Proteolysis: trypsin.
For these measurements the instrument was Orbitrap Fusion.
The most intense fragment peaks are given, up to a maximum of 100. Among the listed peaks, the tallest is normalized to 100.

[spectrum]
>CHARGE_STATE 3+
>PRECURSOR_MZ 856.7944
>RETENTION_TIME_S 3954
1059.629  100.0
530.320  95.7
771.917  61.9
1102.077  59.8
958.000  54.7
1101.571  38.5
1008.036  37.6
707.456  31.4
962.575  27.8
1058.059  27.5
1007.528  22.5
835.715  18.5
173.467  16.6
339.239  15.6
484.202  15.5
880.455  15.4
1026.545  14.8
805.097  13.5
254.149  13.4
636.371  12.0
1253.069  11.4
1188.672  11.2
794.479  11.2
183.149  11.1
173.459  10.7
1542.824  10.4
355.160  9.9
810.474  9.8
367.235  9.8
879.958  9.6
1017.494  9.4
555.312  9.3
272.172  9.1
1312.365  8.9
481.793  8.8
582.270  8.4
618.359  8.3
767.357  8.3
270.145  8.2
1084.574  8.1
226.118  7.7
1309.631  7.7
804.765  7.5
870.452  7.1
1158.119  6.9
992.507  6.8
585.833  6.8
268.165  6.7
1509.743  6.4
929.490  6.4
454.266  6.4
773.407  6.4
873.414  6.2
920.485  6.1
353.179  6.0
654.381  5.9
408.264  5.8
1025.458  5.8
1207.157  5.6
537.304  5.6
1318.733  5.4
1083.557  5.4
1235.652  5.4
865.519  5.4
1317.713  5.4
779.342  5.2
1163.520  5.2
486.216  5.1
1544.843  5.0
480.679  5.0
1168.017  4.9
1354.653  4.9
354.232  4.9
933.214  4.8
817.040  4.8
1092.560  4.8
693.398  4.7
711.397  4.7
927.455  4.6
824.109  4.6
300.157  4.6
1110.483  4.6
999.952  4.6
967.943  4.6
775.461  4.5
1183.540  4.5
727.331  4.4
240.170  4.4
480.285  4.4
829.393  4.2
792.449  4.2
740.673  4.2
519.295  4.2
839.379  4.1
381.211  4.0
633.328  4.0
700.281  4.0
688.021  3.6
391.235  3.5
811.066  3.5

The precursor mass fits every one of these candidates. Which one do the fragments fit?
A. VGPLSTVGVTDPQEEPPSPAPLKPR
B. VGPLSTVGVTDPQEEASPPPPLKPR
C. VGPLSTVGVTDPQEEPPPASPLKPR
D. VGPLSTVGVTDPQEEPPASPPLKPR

Option D: VGPLSTVGVTDPQEEPPASPPLKPR. Matched b and y ion counts: 26 for A, 25 for B, 26 for C and 29 for D.

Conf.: 99%
Ion assignments:
272.17 y2
707.46 y6
354.23 y6^2+
794.48 y7
865.52 y8
962.58 y9
481.79 y9^2+
1059.63 y10
530.32 y10^2+
1188.67 y11
1317.71 y12
1542.82 y14
771.92 y14^2+
879.96 y16^2+
929.49 y17^2+
958.00 y18^2+
1007.53 y19^2+
1058.06 y20^2+
1101.57 y21^2+
1158.12 y22^2+
804.77 y23^3+
254.15 b3
367.24 b4
454.27 b5
555.31 b6
654.38 b7
711.40 b8
810.47 b9
1026.55 b11
1509.74 b15
585.83 y11-18^2+
920.49 y17-18^2+
1092.56 y21-18^2+
537.30 b6-18
636.37 b7-18
693.40 b8-18
339.24 a4
226.12 PQ internal
268.17 GPL internal
353.18 PPAS internal
355.16 PQE internal
484.20 PQEE internal
805.10 y23^3+ isotope
880.46 y16^2+ isotope
1008.04 y19^2+ isotope
1102.08 y21^2+ isotope